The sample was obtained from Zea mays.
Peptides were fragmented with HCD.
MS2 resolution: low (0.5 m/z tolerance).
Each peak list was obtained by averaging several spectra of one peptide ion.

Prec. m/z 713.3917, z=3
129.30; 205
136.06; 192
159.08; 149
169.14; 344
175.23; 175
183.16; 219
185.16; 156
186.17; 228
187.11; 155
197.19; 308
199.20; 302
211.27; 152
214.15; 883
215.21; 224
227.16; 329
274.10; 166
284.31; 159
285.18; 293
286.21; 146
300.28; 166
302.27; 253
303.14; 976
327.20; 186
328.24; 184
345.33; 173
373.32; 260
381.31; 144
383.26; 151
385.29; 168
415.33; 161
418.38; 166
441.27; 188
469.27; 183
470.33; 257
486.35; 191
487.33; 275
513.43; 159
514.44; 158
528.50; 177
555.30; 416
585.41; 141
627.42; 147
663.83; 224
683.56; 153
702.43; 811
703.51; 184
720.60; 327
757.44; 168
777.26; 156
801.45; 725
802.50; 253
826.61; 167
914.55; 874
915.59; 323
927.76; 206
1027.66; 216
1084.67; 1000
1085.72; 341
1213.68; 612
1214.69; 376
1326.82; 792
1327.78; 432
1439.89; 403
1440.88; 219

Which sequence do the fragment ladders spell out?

The precursor ion at m/z 713.3917 carries charge 3+, so its neutral mass is 2137.153 Da.

With water plus a proton (19.018) as the starting point, the y ladder from the C-terminus reads:
y1 175.23: +156.21 = R
y2 303.14: +127.91 = K/Q
y3 418.38: +115.24 = D
y4 555.30: +136.92 = H
y5 702.43: +147.13 = F
y6 801.45: +99.02 = V
y7 914.55: +113.10 = L/I
y8 1027.66: +113.11 = L/I
y9 1084.67: +57.01 = G
y10 1213.68: +129.01 = E
y11 1326.82: +113.14 = L/I
y12 1439.89: +113.07 = L/I
From the final y ion to the whole peptide (MH+): 698.27 = a gap of unknown composition

b ions, from the N-terminus, starting at a proton (1.007):
b2 214.15: +213.14 = possibly G + R, or N + V (order not shown)
b3 285.18: +71.03 = A
b5 487.33: +202.15 = possibly A + M, or C + V, or D + S, or T + T (order not shown)

Given the precursor mass, the b ion at 487.33 and the y ion at 1439.89 break bonds that are 211.95 apart: possibly D + P, or L/I + V (order not shown)

These steps get as far as (213.14 Da)A(202.15 Da)(211.95 Da)LLEGLLVFHD(K/Q)R, leaving the gaps open. Each L may be isoleucine.

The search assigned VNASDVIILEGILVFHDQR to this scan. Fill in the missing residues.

VN weighs 213.111, for the gap of 213.14.
SD weighs 202.059, for the gap of 202.15.
VI weighs 212.152, for the gap of 211.95.
The whole peptide comes to 2137.153 Da, against 2137.153 measured.

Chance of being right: 0.99
Interpreted peaks:
y1+ 175.23
a2+ 186.17
b2-NH3+ 197.19
b2+ 214.15
b3+ 285.18
y2+ 303.14
y3+ 418.38
b5-H2O+ 469.27
b5-NH3+ 470.33
b5+ 487.33
y4+ 555.30
y11++ 663.83
y5+ 702.43
y5+ isotope 703.51
y12++ 720.60
y13++ 777.26
y6+ 801.45
y6+ isotope 802.50
y14++ 826.61
y7+ 914.55
y7+ isotope 915.59
y16++ 927.76
y8+ 1027.66
y9+ 1084.67
y9+ isotope 1085.72
y10+ 1213.68
y10+ isotope 1214.69
y11+ 1326.82
y11+ isotope 1327.78
y12+ 1439.89
y12+ isotope 1440.88